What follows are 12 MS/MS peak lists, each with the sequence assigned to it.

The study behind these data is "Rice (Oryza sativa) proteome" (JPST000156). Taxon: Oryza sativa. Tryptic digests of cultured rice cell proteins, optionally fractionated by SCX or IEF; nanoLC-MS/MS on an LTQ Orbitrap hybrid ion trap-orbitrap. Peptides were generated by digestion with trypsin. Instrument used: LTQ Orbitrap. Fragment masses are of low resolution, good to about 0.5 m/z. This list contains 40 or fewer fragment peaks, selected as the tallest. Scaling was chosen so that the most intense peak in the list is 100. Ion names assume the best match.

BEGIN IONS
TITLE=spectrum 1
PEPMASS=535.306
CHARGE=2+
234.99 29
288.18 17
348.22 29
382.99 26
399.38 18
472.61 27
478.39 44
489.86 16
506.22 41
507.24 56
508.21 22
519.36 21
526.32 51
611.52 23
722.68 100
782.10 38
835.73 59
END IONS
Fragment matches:
288.18: y(2)
472.61: y(4)
722.68: y(6)
835.73: y(7)
234.99: b(2)
348.22: b(3)
526.32: p-H2O++
Sequences that fit: {"AYLSYAILR": 0.99}
PTMs: none | Explained intensity: 51% | Neutral mass: 1068.597 Da

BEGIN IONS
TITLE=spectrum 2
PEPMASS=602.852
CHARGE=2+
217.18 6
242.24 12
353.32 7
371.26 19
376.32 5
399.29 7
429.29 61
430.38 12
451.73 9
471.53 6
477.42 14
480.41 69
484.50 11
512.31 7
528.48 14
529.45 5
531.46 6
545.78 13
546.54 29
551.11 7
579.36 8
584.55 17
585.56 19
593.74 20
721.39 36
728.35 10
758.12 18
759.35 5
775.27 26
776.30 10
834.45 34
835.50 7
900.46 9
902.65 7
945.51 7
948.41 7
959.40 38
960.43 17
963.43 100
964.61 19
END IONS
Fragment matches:
376.32: y(4)
477.42: y(5)
721.39: y(7)
834.45: y(8)
963.43: y(9)
546.54: y(10)++
242.24: b(2)
371.26: b(3)
484.50: b(4)
728.35: b(6)
900.46: b(8)
945.51: y(9)-H2O
353.32: b(3)-H2O
579.36: b(5)-H2O
593.74: p-H2O++
835.50: y(8) isotope
964.61: y(9) isotope
Sequences that fit: {"LKELLMTASAK": 0.99}
PTMs: none | Explained intensity: 47% | Protein: DNA-directed RNA polymerase subunit (P0429G06.12, Q69X40) | Organism: Oryza sativa | Neutral mass: 1203.689 Da

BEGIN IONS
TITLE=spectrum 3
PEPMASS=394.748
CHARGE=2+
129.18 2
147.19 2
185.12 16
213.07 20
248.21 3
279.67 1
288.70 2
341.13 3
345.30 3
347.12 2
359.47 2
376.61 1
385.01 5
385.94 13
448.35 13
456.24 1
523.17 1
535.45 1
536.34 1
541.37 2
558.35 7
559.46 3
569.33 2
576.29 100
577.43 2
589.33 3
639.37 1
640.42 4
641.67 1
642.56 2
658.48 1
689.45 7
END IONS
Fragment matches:
248.21: y(2)
448.35: y(4)
576.29: y(5)
689.45: y(6)
345.30: y(6)++
213.07: b(2)
341.13: b(3)
642.56: b(6)
129.18: y(1)-H2O
558.35: y(5)-H2O
185.12: a(2)
385.94: p-H2O++
577.43: y(5) isotope
Sequences that fit: {"VLQTVTK": 0.99}
PTMs: none | Explained intensity: 84% | Neutral mass: 787.481 Da

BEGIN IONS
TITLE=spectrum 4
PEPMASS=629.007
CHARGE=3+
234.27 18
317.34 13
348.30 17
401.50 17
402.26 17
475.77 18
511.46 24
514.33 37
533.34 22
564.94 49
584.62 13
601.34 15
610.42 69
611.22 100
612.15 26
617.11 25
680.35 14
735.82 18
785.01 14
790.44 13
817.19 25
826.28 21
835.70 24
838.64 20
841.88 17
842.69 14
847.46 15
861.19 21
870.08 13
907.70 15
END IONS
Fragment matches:
234.27: y(2)
533.34: y(4)
790.44: y(6)
735.82: y(13)++
785.01: y(14)++
835.70: y(15)++
317.34: b(4)
870.08: b(17)++
861.19: b(17)-H2O++ or y(7)
Sequences that fit: {"SGATVLPDLVAAQEWLSK": 0.90}
PTMs: none | Explained intensity: 21% | Protein: Os06g0665100 protein (Os06g0665100, Q655Y3) | Organism: Oryza sativa | Neutral mass: 1883.999 Da

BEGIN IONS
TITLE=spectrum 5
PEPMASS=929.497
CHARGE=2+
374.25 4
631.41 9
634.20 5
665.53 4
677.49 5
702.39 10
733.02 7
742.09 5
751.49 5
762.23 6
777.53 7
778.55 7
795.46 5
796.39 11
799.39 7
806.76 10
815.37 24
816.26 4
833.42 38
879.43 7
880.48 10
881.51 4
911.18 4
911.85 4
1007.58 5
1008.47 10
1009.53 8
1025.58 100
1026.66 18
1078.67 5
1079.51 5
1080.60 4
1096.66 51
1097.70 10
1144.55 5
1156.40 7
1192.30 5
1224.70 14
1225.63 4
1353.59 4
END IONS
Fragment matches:
374.25: y(3)
631.41: y(5)
702.39: y(6)
1025.58: y(9)
1096.66: y(10)
1224.70: y(11)
677.49: y(12)++
742.09: y(13)++
799.39: y(14)++
634.20: b(5)
762.23: b(6)
833.42: b(7)
1007.58: y(9)-H2O
1008.47: y(9)-NH3
1078.67: y(10)-H2O
1079.51: y(10)-NH3
815.37: b(7)-H2O or y(7)
1009.53: y(9)-NH3 isotope
1026.66: y(9) isotope
1080.60: y(10)-NH3 isotope
1097.70: y(10) isotope
1225.63: y(11) isotope
Sequences that fit: {"IFDEEKAPLLAAWAQR": 0.99}
PTMs: none | Explained intensity: 76% | Protein: glutathione transferase (Os10g0528300, Q7G7F5) | Organism: Oryza sativa | Neutral mass: 1856.979 Da

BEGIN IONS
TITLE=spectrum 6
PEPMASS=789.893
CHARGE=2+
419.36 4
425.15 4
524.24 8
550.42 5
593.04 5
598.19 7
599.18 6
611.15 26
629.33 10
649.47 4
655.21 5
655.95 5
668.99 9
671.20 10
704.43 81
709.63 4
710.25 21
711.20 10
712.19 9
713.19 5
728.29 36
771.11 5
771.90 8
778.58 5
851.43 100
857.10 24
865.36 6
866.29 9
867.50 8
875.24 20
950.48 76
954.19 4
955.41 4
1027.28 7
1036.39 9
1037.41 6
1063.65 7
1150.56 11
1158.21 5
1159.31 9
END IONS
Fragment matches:
704.43: y(6)
851.43: y(7)
950.48: y(8)
1063.65: y(9)
1150.56: y(10)
668.99: y(11)++
629.33: b(5)
728.29: b(6)
875.24: b(7)
611.15: b(5)-H2O
710.25: b(6)-H2O
711.20: b(6)-H2O isotope
Sequences that fit: {"ELWSIVFPSDTER": 0.99}
PTMs: none | Explained intensity: 68% | Neutral mass: 1577.771 Da

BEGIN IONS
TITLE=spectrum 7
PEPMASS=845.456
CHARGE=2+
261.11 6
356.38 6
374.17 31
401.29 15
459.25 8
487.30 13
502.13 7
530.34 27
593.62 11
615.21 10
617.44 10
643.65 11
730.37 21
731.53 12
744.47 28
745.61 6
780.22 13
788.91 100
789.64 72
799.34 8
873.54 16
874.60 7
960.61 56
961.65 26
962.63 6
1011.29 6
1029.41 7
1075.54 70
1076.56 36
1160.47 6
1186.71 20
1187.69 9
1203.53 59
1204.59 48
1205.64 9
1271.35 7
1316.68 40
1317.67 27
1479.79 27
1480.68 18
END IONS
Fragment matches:
401.29: y(3)
530.34: y(4)
744.47: y(6)
873.54: y(7)
960.61: y(8)
1075.54: y(9)
1203.53: y(10)
1316.68: y(11)
1479.79: y(12)
788.91: y(13)++
374.17: b(3)
487.30: b(4)
615.21: b(5)
730.37: b(6)
1160.47: b(10)
356.38: b(3)-H2O
799.34: b(7)-H2O
1029.41: b(9)-H2O
459.25: a(4)
731.53: b(6) isotope
745.61: y(6) isotope
874.60: y(7) isotope
961.65: y(8) isotope
1076.56: y(9) isotope
1204.59: y(10) isotope
1317.67: y(11) isotope
1480.68: y(12) isotope
Sequences that fit: {"IPYLQDSETIELLR": 0.99}
PTMs: none | Explained intensity: 80% | Protein: phosphoribosylformylglycinamidine synthase (Os05g0104650, B9FM04) | Organism: Oryza sativa | Neutral mass: 1688.897 Da

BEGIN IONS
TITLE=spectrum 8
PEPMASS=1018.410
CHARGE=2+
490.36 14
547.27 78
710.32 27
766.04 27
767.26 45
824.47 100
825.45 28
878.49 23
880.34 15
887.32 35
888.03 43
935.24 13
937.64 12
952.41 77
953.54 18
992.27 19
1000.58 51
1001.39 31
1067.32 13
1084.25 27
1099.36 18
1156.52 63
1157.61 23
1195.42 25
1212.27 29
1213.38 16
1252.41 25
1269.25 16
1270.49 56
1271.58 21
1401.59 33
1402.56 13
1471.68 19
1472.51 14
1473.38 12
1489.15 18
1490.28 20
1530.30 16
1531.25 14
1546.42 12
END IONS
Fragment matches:
490.36: y(6)
547.27: y(7)
710.32: y(8)
767.26: y(9)
824.47: y(10)
952.41: y(11)
1099.36: y(12)
1156.52: y(13)
1270.49: y(14)
1401.59: y(15)
887.32: y(19)++
880.34: b(8)
1084.25: b(10)
1546.42: b(15)
878.49: y(19)-H2O++
1067.32: b(10)-NH3
1195.42: b(11)-NH3
1252.41: b(12)-NH3
766.04: y(16)++ or b(7)
825.45: y(10) isotope
953.54: y(11) isotope
1157.61: y(13) isotope
1271.58: y(14) isotope
1402.56: y(15) isotope
Sequences that fit: {"DFGGEEMNGFQGGYGGGGGSR": 0.99}
PTMs: none | Explained intensity: 70% | Neutral mass: 2034.805 Da

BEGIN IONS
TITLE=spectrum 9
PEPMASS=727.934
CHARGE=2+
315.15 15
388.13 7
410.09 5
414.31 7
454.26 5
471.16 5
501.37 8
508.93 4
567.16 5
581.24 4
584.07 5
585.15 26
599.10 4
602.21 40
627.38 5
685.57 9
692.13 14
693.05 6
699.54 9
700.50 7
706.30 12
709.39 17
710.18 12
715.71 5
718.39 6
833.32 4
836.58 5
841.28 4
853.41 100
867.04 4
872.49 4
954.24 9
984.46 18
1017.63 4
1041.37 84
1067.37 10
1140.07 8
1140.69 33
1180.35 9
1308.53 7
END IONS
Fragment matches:
388.13: y(3)
501.37: y(4)
685.57: y(6)
853.41: y(8)
984.46: y(9)
1041.37: y(10)
1140.69: y(11)
627.38: y(12)++
315.15: b(3)
414.31: b(4)
471.16: b(5)
602.21: b(6)
841.28: b(9)
954.24: b(10)
1067.37: b(11)
1180.35: b(12)
1308.53: b(13)
836.58: y(8)-NH3
454.26: b(5)-NH3
584.07: b(6)-H2O
585.15: b(6)-NH3
Sequences that fit: {"SNIVGMPAALLLQK": 0.99}
PTMs: none | Explained intensity: 75% | Neutral mass: 1453.853 Da

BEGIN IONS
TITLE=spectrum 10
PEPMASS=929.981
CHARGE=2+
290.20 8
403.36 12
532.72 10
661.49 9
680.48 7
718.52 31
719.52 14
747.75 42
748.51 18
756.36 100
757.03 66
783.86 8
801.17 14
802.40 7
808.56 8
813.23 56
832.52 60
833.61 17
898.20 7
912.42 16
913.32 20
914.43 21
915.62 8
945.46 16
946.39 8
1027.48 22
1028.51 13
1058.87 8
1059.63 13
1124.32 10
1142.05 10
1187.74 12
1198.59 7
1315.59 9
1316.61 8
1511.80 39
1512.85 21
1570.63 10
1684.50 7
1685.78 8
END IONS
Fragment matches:
290.20: y(2)
403.36: y(3)
661.49: y(5)
718.52: y(6)
832.52: y(7)
945.46: y(8)
1058.87: y(9)
1187.74: y(10)
1315.59: y(11)
1511.80: y(13)
756.36: y(13)++
813.23: y(14)++
914.43: b(8)
1027.48: b(9)
1198.59: b(11)
747.75: y(13)-H2O++
719.52: y(6) isotope
833.61: y(7) isotope
915.62: b(8) isotope
946.39: y(8) isotope
1028.51: b(9) isotope
1316.61: y(11) isotope
1512.85: y(13) isotope
Sequences that fit: {"AYLPVQELLNGEEIDR": 0.99}
PTMs: none | Explained intensity: 69% | Neutral mass: 1857.947 Da

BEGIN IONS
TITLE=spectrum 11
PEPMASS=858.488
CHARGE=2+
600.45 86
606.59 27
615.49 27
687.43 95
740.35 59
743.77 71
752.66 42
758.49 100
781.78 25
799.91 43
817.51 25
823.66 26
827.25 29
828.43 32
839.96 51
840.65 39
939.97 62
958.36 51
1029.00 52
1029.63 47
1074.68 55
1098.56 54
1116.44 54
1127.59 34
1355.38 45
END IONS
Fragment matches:
600.45: y(6)
687.43: y(7)
752.66: y(15)++
1029.63: b(10)
827.25: b(8)-H2O
817.51: a(8)
758.49: y(8) or b(7)
958.36: y(10) or b(9)
Sequences that fit: {"VLPYAITSLASPAASVR": 0.90}
PTMs: none | Explained intensity: 39% | Protein: Uncharacterized protein (OsJ_32889, B9G9B0) | Organism: Oryza sativa | Neutral mass: 1714.961 Da

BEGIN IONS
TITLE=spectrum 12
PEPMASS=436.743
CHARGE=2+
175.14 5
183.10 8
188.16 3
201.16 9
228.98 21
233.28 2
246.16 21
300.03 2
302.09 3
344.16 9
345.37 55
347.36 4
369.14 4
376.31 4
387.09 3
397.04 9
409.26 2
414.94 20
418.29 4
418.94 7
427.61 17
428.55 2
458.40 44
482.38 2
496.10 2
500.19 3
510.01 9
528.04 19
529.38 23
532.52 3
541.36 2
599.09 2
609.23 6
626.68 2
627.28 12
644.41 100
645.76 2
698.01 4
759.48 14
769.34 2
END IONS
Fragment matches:
175.14: y(1)
246.16: y(2)
345.37: y(3)
458.40: y(4)
529.38: y(5)
644.41: y(6)
759.48: y(7)
228.98: b(2)
344.16: b(3)
528.04: b(5)
627.28: b(6)
397.04: b(4)-H2O
609.23: b(6)-H2O
201.16: a(2)
500.19: a(5)
427.61: p-H2O++
Sequences that fit: {"LDDALVAR": 0.99}
PTMs: none | Explained intensity: 79% | Neutral mass: 871.471 Da